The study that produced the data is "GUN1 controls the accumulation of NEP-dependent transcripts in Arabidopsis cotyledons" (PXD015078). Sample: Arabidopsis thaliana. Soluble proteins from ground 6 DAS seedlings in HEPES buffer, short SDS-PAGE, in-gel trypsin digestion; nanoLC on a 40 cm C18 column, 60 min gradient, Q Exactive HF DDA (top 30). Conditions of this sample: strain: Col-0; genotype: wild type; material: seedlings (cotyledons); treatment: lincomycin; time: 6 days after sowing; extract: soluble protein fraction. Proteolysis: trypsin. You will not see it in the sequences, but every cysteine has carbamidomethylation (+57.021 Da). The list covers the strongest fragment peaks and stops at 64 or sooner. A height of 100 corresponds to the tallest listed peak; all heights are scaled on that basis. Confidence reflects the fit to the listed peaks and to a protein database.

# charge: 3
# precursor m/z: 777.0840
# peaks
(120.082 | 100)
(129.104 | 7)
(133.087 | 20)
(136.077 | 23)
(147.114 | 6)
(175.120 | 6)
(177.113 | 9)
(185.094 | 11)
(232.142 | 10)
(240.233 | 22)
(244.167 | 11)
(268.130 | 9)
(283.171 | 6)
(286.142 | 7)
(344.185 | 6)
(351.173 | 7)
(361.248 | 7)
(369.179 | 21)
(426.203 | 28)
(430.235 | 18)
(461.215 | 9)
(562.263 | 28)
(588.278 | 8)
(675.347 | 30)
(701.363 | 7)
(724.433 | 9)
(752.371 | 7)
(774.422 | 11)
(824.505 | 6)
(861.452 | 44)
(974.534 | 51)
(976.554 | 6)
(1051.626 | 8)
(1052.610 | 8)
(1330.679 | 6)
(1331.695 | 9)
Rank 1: [+42.0106]-AATTGLETLVDQIISVITNDGR
Confidence: 99%
Other contenders: none
PTMs: acetylation on the N-terminus
Formula: C99H169N27O37
Precursor error: +5.5 ppm
Share of listed intensity explained: 47%
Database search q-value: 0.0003
Taxon: Arabidopsis thaliana
Neutral mass: 2328.230 Da
Residues the ladder does not order: A1-A2, T4-I13, N19-D20
Peak identities: y1 175.120; b2 185.094; y2 232.142; b3-H2O 268.130; b3 286.142; internal LET 344.185; b4-H2O 369.179; b5-H2O 426.203; y4 461.215; y5 562.263; y6 675.347; y7 774.422; y8 861.452; y9 974.534